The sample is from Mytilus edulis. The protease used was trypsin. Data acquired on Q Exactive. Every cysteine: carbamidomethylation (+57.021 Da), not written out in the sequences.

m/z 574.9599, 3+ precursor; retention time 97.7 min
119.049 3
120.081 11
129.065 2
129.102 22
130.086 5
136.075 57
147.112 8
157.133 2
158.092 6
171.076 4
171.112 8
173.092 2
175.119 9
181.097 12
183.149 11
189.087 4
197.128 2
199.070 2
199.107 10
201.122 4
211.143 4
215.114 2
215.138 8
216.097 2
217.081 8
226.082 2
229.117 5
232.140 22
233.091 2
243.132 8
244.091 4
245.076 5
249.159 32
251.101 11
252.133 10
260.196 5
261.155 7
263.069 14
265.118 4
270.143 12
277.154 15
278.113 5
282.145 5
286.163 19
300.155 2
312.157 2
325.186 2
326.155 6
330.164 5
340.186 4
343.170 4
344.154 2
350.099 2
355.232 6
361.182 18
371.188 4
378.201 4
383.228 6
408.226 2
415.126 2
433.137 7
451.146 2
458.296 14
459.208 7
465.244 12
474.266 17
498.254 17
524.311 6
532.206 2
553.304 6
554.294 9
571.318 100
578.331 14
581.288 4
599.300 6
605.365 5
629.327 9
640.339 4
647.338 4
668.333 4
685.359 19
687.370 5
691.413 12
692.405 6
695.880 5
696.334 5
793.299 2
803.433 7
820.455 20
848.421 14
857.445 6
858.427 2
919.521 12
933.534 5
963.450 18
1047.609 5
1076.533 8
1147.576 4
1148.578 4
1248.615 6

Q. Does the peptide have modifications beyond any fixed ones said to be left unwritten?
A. Nope.

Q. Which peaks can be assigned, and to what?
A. 175.119 y1, 232.140 y2, 361.182 y3, 181.097 y3++, 474.266 y4, 571.318 y5, 286.163 y5++, 685.359 y6, 848.421 y7, 963.450 y8, 1076.533 y9, 1147.576 y10, 1248.615 y11, 277.154 b2, 378.201 b3, 647.338 b6, 158.092 y1-NH3, 215.114 y2-NH3, 343.170 y3-H2O, 344.154 y3-NH3, 553.304 y5-H2O, 554.294 y5-NH3, 668.333 y6-NH3, 629.327 b6-H2O, 857.445 b8-H2O, 249.159 a2, 171.112 int TP-CO, 173.092 int TA, 183.149 int PI-CO, 199.107 int TP, 201.122 int ID-CO, 211.143 int PI, 215.138 int IE-CO, 229.117 int ID, 243.132 int IE, 252.133 int PTA-H2O, 265.118 int YT, 270.143 int PTA, 278.113 int YN, 282.145 int TPT-H2O, 300.155 int TPT, 325.186 int NPI, 340.186 int PIE, 383.228 int PTAI, 498.254 int PTAID, 136.075 Y immonium, 1148.578 y10 M+1

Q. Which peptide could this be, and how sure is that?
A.
- LYTPTAIDYNPIEGR (secure, 99%)

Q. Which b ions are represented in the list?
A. b2, b3 and b6.

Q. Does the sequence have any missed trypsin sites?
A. None.